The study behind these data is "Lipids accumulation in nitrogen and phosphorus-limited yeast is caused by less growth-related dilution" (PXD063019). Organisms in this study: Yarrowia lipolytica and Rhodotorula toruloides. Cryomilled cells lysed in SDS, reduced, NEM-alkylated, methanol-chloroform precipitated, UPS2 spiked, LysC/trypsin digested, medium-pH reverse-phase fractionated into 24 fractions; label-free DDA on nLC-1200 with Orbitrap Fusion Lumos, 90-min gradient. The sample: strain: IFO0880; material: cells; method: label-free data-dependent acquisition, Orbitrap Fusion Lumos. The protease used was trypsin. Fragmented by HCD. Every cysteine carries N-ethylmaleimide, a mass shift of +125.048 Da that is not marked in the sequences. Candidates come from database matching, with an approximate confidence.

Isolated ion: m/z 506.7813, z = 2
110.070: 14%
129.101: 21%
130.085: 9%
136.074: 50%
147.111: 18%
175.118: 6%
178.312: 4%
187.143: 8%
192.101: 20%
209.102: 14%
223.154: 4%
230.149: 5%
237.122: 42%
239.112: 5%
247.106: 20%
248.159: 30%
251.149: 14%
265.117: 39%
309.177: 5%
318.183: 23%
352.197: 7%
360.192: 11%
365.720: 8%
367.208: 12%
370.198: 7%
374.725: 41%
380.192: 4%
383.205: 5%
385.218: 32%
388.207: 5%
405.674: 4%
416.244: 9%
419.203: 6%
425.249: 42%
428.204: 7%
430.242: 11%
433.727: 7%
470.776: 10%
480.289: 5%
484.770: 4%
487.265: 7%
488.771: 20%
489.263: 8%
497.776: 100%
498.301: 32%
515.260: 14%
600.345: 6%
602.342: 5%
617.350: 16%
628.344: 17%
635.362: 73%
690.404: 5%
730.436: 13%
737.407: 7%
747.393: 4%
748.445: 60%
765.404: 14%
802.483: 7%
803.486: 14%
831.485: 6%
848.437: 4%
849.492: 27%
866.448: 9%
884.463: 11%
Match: YTIHLHTK - very strong
Mods: none
Molecular formula: C47H73N13O12
Calculated mass: 1011.5502 Da
Error: -2.1 ppm
Intensity explained: 84%
Cleavages seen: 7 of 7
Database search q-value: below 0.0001
Termini: one end was not made by the enzyme
What each peak is:
497.776,p-H2O++
635.362,y5+
748.445,y6+
136.074,Imm-Y
237.122,a2+
425.249,y7++
374.725,y6++
265.117,b2+
385.218,y3+
498.301,y4+
248.159,y2+
849.492,y7+
318.183,y5++
129.101,y1-H2O+
247.106,b2-H2O+
147.111,y1+
628.344,b5+
617.350,y5-H2O+
515.260,b4+
765.404,b6+
251.149,internal-IH
110.070,Imm-H
730.436,y6-H2O+
367.208,y3-H2O+
360.192,b3-H2O+
866.448,b7+
130.085,y1-NH3+
416.244,y7-H2O++
365.720,y6-H2O++
737.407,a6+
487.265,a4+
433.727,b7++
352.197,internal-TIH
831.485,y7-H2O+
600.345,a5+
480.289,y4-H2O+
230.149,y2-H2O+
309.177,y5-H2O++
383.205,b6++
239.112,internal-HT
388.207,internal-HLH
223.154,internal-IH-CO
747.393,b6-H2O+
848.437,b7-H2O+